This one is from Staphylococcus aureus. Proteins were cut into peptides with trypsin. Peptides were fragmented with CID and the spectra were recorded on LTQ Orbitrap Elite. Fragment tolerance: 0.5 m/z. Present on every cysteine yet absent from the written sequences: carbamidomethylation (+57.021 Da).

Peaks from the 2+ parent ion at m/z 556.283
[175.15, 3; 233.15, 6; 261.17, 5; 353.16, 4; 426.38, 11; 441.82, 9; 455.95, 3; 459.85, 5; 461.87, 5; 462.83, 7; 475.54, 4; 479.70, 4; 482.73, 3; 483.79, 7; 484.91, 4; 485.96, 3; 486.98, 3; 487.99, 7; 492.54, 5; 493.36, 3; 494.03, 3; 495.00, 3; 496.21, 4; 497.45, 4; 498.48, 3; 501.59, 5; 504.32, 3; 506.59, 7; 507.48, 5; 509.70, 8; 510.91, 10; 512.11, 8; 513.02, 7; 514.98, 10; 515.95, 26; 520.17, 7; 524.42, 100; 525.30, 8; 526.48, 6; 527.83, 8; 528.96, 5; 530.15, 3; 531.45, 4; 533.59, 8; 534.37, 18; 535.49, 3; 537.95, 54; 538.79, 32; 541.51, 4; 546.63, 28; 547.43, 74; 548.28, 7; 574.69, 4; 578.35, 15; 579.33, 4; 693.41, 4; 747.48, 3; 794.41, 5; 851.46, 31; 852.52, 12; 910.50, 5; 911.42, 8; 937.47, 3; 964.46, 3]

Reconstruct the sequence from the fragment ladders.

Precursor record: m/z 556.283 | charge 2+ | neutral mass 1110.551 Da.

y-ion series, C-terminus onward, starting at 19.018 (water plus a proton):
y1 175.15: +156.13 = R
y(n) 578.35: +403.20 = an unassigned stretch
y(n) 693.41: +115.06 = D
y(n) 794.41: +101.00 = T
y(n) 851.46: +57.05 = G
y(n) 964.46: +113.00 = L/I
Mass difference, last y ion to MH+: 147.10 = a mass that would fit F, or M(+15.99)

The b series goes from the N-terminus, and its starting value is a proton (1.007):
b2 261.17: +260.16 = possibly E + M, or F + L/I, or L/I + M(+15.99), or P + Y
b(n) 534.37: +273.20 = possibly C(+57.02) + L/I, or S + W
b(n) 937.47: +403.10 = an unassigned stretch
How far from the last b ion to MH+ minus water? 156.08 = R

Sequence with mass gaps: [gap 147.10]LGTD[gap 403.10]R. L stands for leucine or isoleucine, which have the same mass.

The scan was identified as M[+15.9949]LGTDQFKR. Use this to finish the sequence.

M[+15.9949] weighs 147.035, for the gap of 147.10.
QFK weighs 403.222, for the gap of 403.10.
The peptide's calculated mass is 1110.549 Da.

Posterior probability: 99%
Identified fragments: [(175.15, "y1 +R"), (578.35, "y4 +QFK"), (693.41, "y5 +D"), (794.41, "y6 +T"), (851.46, "y7 +G"), (426.38, "y7^2"), (964.46, "y8 +L"), (261.17, "b2 +M[+15.9949]L"), (534.37, "b5 +GTD"), (937.47, "b8 +QFK"), (233.15, "a2"), (547.43, "parent-18^2"), (535.49, "b5 iso1"), (579.33, "y4 iso1"), (852.52, "y7 iso1")]